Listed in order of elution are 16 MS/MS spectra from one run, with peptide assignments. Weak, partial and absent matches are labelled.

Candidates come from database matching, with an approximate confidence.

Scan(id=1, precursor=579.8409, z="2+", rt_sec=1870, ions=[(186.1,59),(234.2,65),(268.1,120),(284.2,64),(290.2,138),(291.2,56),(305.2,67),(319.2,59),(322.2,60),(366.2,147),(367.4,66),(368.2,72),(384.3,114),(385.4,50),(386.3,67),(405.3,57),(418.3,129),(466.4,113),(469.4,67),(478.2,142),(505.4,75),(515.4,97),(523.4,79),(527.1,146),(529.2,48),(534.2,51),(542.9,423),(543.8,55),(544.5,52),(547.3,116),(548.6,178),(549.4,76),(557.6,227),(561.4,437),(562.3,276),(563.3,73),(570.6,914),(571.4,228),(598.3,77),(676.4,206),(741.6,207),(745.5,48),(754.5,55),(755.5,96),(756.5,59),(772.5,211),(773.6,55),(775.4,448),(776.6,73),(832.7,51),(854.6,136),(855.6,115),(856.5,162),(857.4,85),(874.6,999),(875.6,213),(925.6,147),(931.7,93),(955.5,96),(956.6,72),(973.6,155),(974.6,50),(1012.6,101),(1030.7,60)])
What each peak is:
234.2 → y2 +SK
305.2 → y3 +A
418.3 → y4 +I
547.3 → y5 +E
676.4 → y6 +E
775.4 → y7 +V
874.6 → y8 +V
973.6 → y9 +V
186.1 → b1 +[Carbamidomethyl]-K
384.3 → b3 +VV
741.6 → b6 +VEE
854.6 → b7 +I
925.6 → b8 +A
1012.6 → b9 +S
856.5 → y8-H2O
268.1 → b2-NH3
366.2 → b3-H2O
466.4 → b4-NH3
570.6 → parent-H2O(2+)
776.6 → y7 M+1
857.4 → y8-H2O M+1
875.6 → y8 M+1
974.6 → y9 M+1
Call: [Carbamidomethyl]-KVVVEEIASK
P(correct): 0.70
Other candidates: K[Carbamidomethyl]VVVEEIASK 0.05; something else 0.25

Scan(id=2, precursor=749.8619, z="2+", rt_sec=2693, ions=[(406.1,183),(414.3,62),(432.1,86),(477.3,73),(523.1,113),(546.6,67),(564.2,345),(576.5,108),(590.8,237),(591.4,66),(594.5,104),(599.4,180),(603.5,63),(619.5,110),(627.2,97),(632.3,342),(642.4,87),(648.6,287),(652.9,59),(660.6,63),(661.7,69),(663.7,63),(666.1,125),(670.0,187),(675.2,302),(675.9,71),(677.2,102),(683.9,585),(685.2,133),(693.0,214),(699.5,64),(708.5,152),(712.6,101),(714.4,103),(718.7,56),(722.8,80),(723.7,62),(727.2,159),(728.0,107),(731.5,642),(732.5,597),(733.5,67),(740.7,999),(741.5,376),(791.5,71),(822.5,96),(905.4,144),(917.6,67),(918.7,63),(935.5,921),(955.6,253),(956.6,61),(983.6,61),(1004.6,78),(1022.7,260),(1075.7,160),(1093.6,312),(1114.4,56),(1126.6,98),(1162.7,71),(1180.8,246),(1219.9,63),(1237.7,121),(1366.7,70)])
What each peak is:
406.1 → y4
477.3 → y5 +A
564.2 → y6 +S
677.2 → y7 +L
791.5 → y8 +N
905.4 → y9 +N
594.5 → b5
708.5 → b6 +N
822.5 → b7 +N
935.5 → b8 +L
1022.7 → b9 +S
1093.6 → b10 +A
1180.8 → b11 +S
1237.7 → b12 +G
619.5 → b12(2+)
1366.7 → b13 +E
683.9 → b13(2+)
576.5 → b5-H2O
917.6 → b8-H2O
1004.6 → b9-H2O
1075.7 → b10-H2O
1162.7 → b11-H2O
1219.9 → b12-H2O
740.7 → parent-H2O(2+)
Call: LEHTINNLSASGEN
P(correct): 0.99
Elemental formula: C61H99N19O25; Calculated monoisotopic mass: 1497.7059 Da; Precursor mass error: +2.2 ppm; Stretches of unproven order: L1-I5

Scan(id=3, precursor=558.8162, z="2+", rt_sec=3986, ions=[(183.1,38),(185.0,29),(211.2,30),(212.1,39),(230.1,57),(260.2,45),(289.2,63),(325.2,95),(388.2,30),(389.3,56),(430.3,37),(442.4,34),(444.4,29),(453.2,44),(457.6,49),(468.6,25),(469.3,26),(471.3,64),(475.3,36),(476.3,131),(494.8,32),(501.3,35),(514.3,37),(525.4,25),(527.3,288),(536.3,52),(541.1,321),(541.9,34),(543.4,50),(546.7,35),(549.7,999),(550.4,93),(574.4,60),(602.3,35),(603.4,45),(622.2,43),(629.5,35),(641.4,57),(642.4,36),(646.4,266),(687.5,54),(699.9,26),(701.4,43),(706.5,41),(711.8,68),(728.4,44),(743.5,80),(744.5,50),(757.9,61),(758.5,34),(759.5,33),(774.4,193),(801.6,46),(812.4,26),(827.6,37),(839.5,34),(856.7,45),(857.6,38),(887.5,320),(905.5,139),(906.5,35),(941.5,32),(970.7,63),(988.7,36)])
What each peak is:
260.2 → y2 +LK
389.3 → y3 +E
476.3 → y4 +S
646.4 → y6 +GL
774.4 → y7 +Q
887.5 → y8 +L
988.7 → y9 +T
230.1 → b2 +[Carbamidomethyl]-AT
471.3 → b4 +LQ
641.4 → b6 +GL
728.4 → b7 +S
212.1 → b2-H2O
325.2 → b3-H2O
453.2 → b4-H2O
839.5 → b8-H2O
549.7 → parent-H2O(2+)
Call: [Carbamidomethyl]-ATLQGLSELK
P(correct): 0.80
Other candidates: something else 0.20

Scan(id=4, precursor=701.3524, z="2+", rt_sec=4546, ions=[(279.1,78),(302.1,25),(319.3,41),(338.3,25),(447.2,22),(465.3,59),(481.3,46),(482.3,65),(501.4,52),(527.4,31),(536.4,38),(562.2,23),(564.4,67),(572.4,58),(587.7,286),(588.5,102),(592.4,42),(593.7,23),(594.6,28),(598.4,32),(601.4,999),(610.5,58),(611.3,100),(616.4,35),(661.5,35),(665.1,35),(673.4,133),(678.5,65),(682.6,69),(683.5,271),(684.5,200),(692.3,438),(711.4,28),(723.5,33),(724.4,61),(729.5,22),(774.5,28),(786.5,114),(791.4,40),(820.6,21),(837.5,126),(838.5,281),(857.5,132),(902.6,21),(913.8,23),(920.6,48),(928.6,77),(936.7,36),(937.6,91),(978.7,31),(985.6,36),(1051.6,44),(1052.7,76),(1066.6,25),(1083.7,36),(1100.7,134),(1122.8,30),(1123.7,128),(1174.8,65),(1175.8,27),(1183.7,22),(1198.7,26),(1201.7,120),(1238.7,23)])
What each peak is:
338.3 → y2 +YR
501.4 → y3 +Y
572.4 → y4 +A
673.4 → y5 +T
786.5 → y6 +L
857.5 → y7 +A
928.6 → y8 +A
985.6 → y9 +G
1100.7 → y10 +N[Deamidated]
1201.7 → y11 +T
601.4 → y11(2+)
616.4 → b7
729.5 → b8 +L
1083.7 → y10-NH3
1183.7 → y11-H2O
527.4 → b6-H2O
598.4 → b7-H2O
711.4 → b8-H2O
692.3 → parent-H2O(2+)
Call: TVTN[Deamidated]GAALTAYYR
P(correct): 0.99
Elemental formula: C62H96N16O21; Calculated monoisotopic mass: 1400.6936 Da; Precursor mass error: -2.4 ppm; Stretches of unproven order: T1-V2, Y12-R13

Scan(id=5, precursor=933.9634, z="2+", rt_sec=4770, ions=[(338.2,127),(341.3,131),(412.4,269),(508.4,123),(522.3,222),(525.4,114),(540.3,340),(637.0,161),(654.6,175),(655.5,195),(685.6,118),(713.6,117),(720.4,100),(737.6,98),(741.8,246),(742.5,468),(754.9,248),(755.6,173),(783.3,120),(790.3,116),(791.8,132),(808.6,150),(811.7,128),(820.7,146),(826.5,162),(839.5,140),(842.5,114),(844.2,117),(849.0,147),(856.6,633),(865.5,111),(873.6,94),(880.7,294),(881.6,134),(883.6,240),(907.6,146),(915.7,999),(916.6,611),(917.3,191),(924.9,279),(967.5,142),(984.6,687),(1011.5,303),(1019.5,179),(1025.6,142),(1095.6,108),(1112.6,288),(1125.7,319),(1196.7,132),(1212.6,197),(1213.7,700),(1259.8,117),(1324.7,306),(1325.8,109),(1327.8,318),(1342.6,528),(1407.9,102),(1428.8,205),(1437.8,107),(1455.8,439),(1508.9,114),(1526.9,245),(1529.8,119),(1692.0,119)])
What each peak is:
338.2 → y2 +YR
540.3 → y4 +TT
655.5 → y5 +D
742.5 → y6 +S
856.6 → y7 +N
984.6 → y8 +Q
1112.6 → y9 +Q
1213.7 → y10 +T
1342.6 → y11 +E
1455.8 → y12 +L
1526.9 → y13 +A
820.7 → y14(2+) +L
341.3 → b3 +[Carbamidomethyl]-GIL
412.4 → b4 +A
525.4 → b5 +L
654.6 → b6 +E
755.6 → b7 +T
883.6 → b8 +Q
1011.5 → b9 +Q
1125.7 → b10 +N
1327.8 → b12 +SD
1428.8 → b13 +T
1529.8 → b14 +T
522.3 → y4-H2O
839.5 → y7-NH3
967.5 → y8-NH3
1095.6 → y9-NH3
1437.8 → y12-H2O
811.7 → y14-H2O(2+)
737.6 → b7-H2O
865.5 → b8-H2O
Call: [Carbamidomethyl]-GILALETQQNSDTTYR
P(correct): 0.75
Other candidates: something else 0.25

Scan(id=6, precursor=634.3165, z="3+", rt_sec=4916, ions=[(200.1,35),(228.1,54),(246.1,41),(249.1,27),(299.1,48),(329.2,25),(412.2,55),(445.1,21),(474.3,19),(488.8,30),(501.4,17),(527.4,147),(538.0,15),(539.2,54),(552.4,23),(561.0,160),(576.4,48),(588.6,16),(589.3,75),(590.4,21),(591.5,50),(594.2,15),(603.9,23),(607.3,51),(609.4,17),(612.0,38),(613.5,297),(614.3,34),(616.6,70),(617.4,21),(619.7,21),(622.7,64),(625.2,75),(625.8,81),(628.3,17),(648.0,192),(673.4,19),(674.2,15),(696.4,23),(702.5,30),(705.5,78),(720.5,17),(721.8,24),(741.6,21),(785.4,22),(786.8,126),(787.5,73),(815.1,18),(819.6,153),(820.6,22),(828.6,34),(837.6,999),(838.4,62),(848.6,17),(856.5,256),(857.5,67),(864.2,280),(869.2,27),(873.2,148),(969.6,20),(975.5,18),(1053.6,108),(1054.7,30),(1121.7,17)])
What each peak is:
246.1 → y2 +VK
696.4 → y6
1053.6 → y9 +PEM
527.4 → y9(2+)
648.0 → y11(2+) +LK
705.5 → y12(2+) +D
786.8 → y13(2+) +Y
837.6 → y14(2+) +T
873.2 → y15(2+) +A
228.1 → b2 +[Carbamidomethyl]-VA
329.2 → b3 +T
607.3 → b5 +YD
864.2 → y15-H2O(2+)
589.3 → b5-H2O
702.5 → b6-H2O
819.6 → b14-H2O(2+)
200.1 → a2
590.4 → b5-H2O M+1
1054.7 → y9 M+1
Call: [Carbamidomethyl]-VATYDLKPEMSAYEVK
P(correct): 0.85
Other candidates: something else 0.15
Elemental formula: C85H133N19O28S; Calculated monoisotopic mass: 1899.9288 Da; Precursor mass error: -0.6 ppm; Stretches of unproven order: L6-K7, P8-M10, S11-E14, V15-K16

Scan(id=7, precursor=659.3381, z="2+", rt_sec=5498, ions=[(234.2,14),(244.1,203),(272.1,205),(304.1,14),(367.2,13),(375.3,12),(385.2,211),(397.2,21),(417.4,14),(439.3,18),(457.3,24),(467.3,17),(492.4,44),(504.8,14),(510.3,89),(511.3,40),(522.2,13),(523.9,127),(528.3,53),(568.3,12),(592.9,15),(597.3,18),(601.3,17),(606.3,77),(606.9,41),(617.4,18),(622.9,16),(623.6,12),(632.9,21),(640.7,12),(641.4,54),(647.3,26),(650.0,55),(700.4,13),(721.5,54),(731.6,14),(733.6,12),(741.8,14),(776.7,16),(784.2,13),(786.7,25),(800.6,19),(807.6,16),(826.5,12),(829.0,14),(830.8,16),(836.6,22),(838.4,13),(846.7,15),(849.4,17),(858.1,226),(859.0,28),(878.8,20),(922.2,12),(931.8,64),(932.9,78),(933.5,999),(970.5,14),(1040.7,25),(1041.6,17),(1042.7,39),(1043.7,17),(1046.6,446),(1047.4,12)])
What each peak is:
511.3 → y4
721.5 → y6 +PI
836.6 → y7 +D
933.5 → y8 +P
1046.6 → y9 +L
523.9 → y9(2+)
272.1 → b2 +[Carbamidomethyl]-DV
385.2 → b3 +L
606.3 → y5-H2O
244.1 → a2
1047.4 → y9 M+1
Call: [Carbamidomethyl]-DVLPDPIYNSK
P(correct): 0.60
Other candidates: D[Carbamidomethyl]VLPDPIYNSK 0.10; something else 0.30

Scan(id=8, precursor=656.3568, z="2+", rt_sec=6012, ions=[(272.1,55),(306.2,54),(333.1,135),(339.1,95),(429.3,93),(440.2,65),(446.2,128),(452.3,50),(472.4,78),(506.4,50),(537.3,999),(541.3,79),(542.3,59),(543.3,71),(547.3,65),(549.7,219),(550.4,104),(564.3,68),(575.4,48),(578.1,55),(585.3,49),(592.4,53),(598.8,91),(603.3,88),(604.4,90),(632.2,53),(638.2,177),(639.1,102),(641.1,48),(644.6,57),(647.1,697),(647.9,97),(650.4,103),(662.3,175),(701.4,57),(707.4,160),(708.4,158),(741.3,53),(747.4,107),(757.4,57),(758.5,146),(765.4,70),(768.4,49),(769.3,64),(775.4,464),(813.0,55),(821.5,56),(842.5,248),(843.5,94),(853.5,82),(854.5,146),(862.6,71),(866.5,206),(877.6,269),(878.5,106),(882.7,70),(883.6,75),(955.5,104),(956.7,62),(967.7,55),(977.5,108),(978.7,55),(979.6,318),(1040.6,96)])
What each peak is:
272.1 → y2 +PR
440.2 → y4 +PA
537.3 → y5 +P
650.4 → y6 +I
765.4 → y7 +D
866.5 → y8 +T
979.6 → y9 +L
333.1 → b2 +[Carbamidomethyl]-FQ
446.2 → b3 +L
547.3 → b4 +T
662.3 → b5 +D
775.4 → b6 +I
1040.6 → b9 +PPA
429.3 → b3-NH3
757.4 → b6-H2O
758.5 → b6-NH3
854.5 → b7-H2O
747.4 → y7-H2O or a6
647.1 → parent-H2O(2+)
Call: [Carbamidomethyl]-FQLTDIPPAPR
P(correct): 0.70
Other candidates: something else 0.30

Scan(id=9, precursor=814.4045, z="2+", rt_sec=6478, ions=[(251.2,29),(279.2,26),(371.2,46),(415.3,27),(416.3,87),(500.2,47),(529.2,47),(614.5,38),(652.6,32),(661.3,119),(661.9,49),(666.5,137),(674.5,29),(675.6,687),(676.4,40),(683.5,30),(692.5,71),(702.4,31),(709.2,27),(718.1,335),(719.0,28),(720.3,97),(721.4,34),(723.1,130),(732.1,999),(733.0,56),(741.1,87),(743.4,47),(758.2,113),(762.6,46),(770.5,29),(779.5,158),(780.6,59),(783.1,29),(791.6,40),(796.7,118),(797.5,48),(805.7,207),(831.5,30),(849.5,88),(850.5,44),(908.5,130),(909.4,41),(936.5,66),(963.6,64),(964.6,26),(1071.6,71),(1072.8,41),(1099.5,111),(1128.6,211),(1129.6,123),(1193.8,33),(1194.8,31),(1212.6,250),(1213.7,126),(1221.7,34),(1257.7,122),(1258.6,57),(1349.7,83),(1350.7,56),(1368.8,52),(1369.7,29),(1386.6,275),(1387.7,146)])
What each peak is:
279.2 → y2 +LF
416.3 → y3 +H
692.5 → y5 +YL
779.5 → y6 +S
908.5 → y7 +E
1071.6 → y8 +Y
1128.6 → y9 +G
1257.7 → y10 +E
1386.6 → y11 +E
758.2 → y12(2+) +K
371.2 → b3 +LKE
500.2 → b4 +E
720.3 → b6 +GY
849.5 → b7 +E
936.5 → b8 +S
1099.5 → b9 +Y
1212.6 → b10 +L
1349.7 → b11 +H
675.6 → b11(2+)
732.1 → b12(2+) +L
1368.8 → y11-H2O
702.4 → b6-H2O
831.5 → b7-H2O
666.5 → b11-H2O(2+)
805.7 → parent-H2O(2+)
721.4 → b6 M+1
780.6 → y6 M+1
850.5 → b7 M+1
909.4 → y7 M+1
1072.8 → y8 M+1
1129.6 → y9 M+1
1213.7 → b10 M+1
1258.6 → y10 M+1
1350.7 → b11 M+1
1369.7 → y11-H2O M+1
1387.7 → y11 M+1
Call: LKEEGYESYLHLF
P(correct): 0.99
Elemental formula: C77H110N16O23; Calculated monoisotopic mass: 1626.7930 Da; Precursor mass error: +0.9 ppm; Stretches of unproven order: none

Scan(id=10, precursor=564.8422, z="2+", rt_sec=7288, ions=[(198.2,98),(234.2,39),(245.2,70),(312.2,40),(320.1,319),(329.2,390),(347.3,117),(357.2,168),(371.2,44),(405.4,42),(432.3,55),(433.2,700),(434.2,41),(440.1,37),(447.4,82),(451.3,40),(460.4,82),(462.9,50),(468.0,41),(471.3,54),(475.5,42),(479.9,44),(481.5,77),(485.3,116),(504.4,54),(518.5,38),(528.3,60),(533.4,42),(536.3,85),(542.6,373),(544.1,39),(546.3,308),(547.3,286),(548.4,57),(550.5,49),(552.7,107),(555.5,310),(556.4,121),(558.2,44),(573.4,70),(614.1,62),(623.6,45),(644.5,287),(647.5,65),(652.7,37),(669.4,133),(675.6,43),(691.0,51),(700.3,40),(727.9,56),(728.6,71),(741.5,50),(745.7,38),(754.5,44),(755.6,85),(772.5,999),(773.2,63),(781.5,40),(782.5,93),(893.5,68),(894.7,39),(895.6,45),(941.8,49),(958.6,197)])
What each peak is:
234.2 → y2 +SK
347.3 → y3 +L
460.4 → y4 +I
573.4 → y5 +L
644.5 → y6 +A
772.5 → y7 +Q
958.6 → y8 +W
357.2 → b2 +[Carbamidomethyl]-LW
485.3 → b3 +Q
669.4 → b5 +AL
782.5 → b6 +I
895.6 → b7 +L
755.6 → y7-NH3
329.2 → a2
528.3 → a4
Call: [Carbamidomethyl]-LWQALILSK
P(correct): 0.85
Other candidates: something else 0.15
Elemental formula: C54H89N13O13; Calculated monoisotopic mass: 1127.6703 Da; Precursor mass error: -0.4 ppm; Stretches of unproven order: S8-K9

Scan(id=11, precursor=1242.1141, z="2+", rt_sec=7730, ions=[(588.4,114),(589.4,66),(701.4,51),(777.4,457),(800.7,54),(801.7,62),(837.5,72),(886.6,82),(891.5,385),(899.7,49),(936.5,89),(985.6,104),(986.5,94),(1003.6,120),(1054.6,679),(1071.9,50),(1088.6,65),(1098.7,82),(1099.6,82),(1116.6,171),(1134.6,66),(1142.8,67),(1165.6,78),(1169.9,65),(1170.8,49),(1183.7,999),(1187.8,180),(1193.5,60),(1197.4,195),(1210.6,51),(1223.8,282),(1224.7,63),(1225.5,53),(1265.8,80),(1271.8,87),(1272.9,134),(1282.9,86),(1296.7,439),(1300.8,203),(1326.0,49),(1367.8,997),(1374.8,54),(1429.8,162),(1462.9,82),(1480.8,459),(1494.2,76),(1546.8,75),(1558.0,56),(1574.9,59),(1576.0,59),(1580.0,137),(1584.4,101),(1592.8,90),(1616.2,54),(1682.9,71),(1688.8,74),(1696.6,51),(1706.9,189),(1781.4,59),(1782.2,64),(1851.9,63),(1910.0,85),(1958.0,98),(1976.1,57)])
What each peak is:
777.4 → y7
891.5 → y8 +N
1054.6 → y9 +Y
1183.7 → y10 +E
1296.7 → y11 +L
1367.8 → y12 +A
1480.8 → y13 +I
1580.0 → y14 +V
1910.0 → y17 +SNE
1003.6 → b9
1116.6 → b10 +I
1187.8 → b11 +A
1300.8 → b12 +L
1429.8 → b13 +E
1592.8 → b14 +Y
1706.9 → b15 +N
1976.1 → b18 +PTA
1165.6 → y10-H2O
886.6 → b8-H2O
985.6 → b9-H2O
1098.7 → b10-H2O
1099.6 → b10-NH3
1574.9 → b14-H2O
1688.8 → b15-H2O
1958.0 → b18-H2O
1088.6 → a10
1272.9 → a12
Call: VMTELSNEVIALEYNPTAGEFR
P(correct): 0.90
Elemental formula: C109H171N27O37S; Calculated monoisotopic mass: 2482.2050 Da; Precursor mass error: +3.5 ppm; Stretches of unproven order: V1-L5, S6-E8, P16-A18, G19-R22

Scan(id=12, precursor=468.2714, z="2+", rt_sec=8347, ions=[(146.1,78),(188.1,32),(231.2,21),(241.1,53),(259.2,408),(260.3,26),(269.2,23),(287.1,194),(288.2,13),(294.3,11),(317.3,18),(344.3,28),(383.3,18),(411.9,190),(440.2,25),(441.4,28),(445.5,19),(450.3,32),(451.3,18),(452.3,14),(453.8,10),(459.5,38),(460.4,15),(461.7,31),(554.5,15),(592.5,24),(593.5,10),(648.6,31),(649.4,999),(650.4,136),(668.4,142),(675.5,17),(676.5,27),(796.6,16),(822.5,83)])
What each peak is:
260.3 → y2 +LK
317.3 → y3 +G
592.5 → y5 +FQ
649.4 → y6 +G
287.1 → b2 +[Delta:H(2)C(2)]-IF
344.3 → b3 +G
676.5 → b6 +FQG
269.2 → b2-H2O
259.2 → a2
459.5 → parent-H2O(2+)
593.5 → y5 M+1
650.4 → y6 M+1
Call: [Delta:H(2)C(2)]-IFGFQGLK
P(correct): 0.30
Other candidates: something else 0.70

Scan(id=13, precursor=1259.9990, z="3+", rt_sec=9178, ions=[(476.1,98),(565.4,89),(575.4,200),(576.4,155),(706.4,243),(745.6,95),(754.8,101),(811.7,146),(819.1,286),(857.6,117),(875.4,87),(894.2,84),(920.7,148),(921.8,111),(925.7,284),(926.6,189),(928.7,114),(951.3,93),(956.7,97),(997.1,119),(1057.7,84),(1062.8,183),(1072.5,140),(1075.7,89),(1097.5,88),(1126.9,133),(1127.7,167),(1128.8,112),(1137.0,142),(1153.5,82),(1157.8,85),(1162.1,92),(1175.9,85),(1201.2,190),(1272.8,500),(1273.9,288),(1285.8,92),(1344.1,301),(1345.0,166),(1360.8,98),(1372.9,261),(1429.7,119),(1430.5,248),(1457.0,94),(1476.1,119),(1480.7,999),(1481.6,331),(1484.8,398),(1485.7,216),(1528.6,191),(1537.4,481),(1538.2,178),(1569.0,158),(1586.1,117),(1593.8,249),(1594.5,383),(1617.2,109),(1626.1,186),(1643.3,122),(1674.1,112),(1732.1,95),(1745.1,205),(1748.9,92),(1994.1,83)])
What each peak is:
811.7 → y8
925.7 → y9 +N
1062.8 → y10 +H
1175.9 → y11 +L
1272.8 → y12 +P
1344.1 → y13 +A
1457.0 → y14 +L
1586.1 → y15 +E
951.3 → y18(2+) +DIS
1072.5 → y20(2+) +IE
1137.0 → y21(2+) +E
1480.7 → y27(2+)
1593.8 → y29(2+) +LL
1643.3 → y30(2+) +V
706.4 → b6
920.7 → b8 +LT
1748.9 → b15
875.4 → b15(2+)
997.1 → b17(2+) +ED
1097.5 → b19(2+) +IS
1157.8 → y11-H2O
1127.7 → y21-H2O(2+)
575.4 → b5-H2O
1360.8 → b12-H2O
565.4 → a5
921.8 → b8 M+1
926.6 → y9 M+1
1273.9 → y12 M+1
1345.0 → y13 M+1
Call: [Carbamidomethyl]-FSDSVLLTDETIKEIEDISELAPLHNPANIVGIK
P(correct): 0.65
Other candidates: something else 0.35

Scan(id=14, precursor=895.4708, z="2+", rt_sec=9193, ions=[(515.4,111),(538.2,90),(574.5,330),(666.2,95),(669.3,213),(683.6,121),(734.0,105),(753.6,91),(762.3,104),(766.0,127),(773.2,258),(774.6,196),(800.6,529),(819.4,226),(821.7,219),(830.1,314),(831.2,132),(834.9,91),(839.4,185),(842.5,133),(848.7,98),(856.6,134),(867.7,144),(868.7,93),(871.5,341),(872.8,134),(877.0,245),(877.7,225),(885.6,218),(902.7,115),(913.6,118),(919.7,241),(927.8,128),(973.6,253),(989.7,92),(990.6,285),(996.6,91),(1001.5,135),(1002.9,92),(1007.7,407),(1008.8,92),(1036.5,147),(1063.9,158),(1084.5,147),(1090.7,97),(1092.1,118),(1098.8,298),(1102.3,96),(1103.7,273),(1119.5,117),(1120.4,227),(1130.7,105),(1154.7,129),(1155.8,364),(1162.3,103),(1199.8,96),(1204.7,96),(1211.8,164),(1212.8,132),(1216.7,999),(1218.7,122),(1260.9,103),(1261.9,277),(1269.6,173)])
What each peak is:
574.5 → y6
800.6 → y8 +LI
871.5 → y9 +A
1098.8 → y11 +NL
1261.9 → y12 +Y
919.7 → b8
990.6 → b9 +A
1103.7 → b10 +L
1216.7 → b11 +I
1199.8 → b11-NH3
Call: NAEDVYNLALITAAQAL
P(correct): 0.55
Other candidates: something else 0.45

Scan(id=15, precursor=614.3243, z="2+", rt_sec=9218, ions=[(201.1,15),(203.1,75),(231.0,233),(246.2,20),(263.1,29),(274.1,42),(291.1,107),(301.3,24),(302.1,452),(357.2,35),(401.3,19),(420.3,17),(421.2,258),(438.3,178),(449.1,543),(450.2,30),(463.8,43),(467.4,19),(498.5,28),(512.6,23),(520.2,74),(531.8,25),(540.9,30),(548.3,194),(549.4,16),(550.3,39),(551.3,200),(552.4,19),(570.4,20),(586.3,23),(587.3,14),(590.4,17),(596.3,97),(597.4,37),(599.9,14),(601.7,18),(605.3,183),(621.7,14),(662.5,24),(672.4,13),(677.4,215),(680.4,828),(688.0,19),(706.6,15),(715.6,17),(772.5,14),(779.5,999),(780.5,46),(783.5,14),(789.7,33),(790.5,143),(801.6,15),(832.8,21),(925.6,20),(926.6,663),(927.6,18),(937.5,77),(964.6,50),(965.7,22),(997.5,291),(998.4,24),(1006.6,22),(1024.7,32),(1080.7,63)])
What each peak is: -
Call: unknown

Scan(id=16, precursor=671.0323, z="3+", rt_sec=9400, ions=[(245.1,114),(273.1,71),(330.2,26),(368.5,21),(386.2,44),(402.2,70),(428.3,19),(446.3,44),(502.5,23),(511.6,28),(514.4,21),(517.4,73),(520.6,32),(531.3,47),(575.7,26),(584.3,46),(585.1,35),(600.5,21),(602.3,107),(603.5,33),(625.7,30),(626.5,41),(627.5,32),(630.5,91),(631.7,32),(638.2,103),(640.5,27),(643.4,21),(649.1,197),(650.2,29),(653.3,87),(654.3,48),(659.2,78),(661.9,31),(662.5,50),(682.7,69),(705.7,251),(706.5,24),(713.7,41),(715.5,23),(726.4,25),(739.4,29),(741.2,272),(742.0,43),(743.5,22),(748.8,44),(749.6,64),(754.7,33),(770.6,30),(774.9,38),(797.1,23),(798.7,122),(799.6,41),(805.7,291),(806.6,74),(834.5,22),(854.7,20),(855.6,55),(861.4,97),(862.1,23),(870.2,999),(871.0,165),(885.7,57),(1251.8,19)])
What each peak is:
386.2 → y4
514.4 → y5 +K
855.6 → y8 +EVL
520.6 → y10(2+) +AI
649.1 → y12(2+) +EQ
705.7 → y13(2+) +L
741.2 → y14(2+) +A
805.7 → y15(2+) +E
870.2 → y16(2+) +E
273.1 → b2 +[Delta:H(2)C(2)]-VF
402.2 → b3 +E
531.3 → b4 +E
602.3 → b5 +A
715.5 → b6 +L
643.4 → b11(2+)
749.6 → b13(2+) +VL
245.1 → a2
Call: [Delta:H(2)C(2)]-VFEEALEQAIEVLKPGGR
P(correct): 0.85
Other candidates: something else 0.15
Calculated monoisotopic mass: 2010.0786 Da; Precursor mass error: -1.7 ppm; Stretches of unproven order: V1-F2, E7-Q8, A9-I10, V12-L13, P15-R18

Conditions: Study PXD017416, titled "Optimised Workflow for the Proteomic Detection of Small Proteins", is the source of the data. The analysed material came from Bacillus subtilis subsp. subtilis str. 168. Recorded for this sample: strain: 168 trp+; material: cells; extract: trypsin digest; method: LTQ Orbitrap Elite, CID. Digestion was done with trypsin. The data were collected using CID fragmentation. Fragment m/z values are accurate only to about 0.5.